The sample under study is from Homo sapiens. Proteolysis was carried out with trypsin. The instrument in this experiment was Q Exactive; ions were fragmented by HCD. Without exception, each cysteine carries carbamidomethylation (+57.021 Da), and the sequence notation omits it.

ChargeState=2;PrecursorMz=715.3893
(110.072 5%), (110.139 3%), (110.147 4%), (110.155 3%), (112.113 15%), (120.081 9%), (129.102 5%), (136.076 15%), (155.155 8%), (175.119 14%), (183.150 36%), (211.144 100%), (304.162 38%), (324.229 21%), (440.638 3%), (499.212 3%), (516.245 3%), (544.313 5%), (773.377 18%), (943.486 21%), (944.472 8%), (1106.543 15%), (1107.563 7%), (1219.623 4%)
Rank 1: (+26)-IALYGLGSIPDER (prob. 85%)
Modifications: an acetaldehyde adduct on the N-terminus | Calculated mass: 1428.7613 Da | Bonds covered: 8 of 12 | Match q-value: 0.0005 | Residues the ladder does not order: I1-A2, G7-I9, P10-D11
Assignments:
(110.072 5%) (?), (110.139 3%) (?), (110.147 4%) (?), (110.155 3%) (?), (112.113 15%) (a1), (120.081 9%) (?), (129.102 5%) (?), (136.076 15%) (imm(Y)), (155.155 8%) (?), (175.119 14%) (y1), (183.150 36%) (a2), (211.144 100%) (b2), (304.162 38%) (y2), (324.229 21%) (b3), (440.638 3%) (?), (499.212 3%) (y4-NH3), (516.245 3%) (y4), (544.313 5%) (b5), (773.377 18%) (y7), (943.486 21%) (y9), (944.472 8%) (?), (1106.543 15%) (y10), (1107.563 7%) (?), (1219.623 4%) (y11)